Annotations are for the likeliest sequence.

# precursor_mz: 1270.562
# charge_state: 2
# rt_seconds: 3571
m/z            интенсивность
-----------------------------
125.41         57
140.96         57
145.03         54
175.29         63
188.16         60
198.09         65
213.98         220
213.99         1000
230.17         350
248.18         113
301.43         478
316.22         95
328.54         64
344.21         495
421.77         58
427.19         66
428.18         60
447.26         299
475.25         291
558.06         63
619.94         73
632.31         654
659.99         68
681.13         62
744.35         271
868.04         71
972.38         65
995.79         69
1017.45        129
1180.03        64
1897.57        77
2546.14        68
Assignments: 230.17 = intact tag; 316.22 = a1; 344.21 = b1; 428.18 = PGDSA internal; 447.26 = a2; 475.25 = b2; 632.31 = y7; 744.35 = b5; 1017.45 = b8
Putative peptide: [+229.1629]-NMPGDSADLFGDGSAEDGSAANGR
Estimated probability: 60%
Measured neutral mass: 2539.109 Da

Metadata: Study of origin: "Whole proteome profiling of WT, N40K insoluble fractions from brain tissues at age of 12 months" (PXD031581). The sample material stems from Mus musculus. The digest was prepared with trypsin. MS instrument: Q Exactive HF | fragmentation: HCD.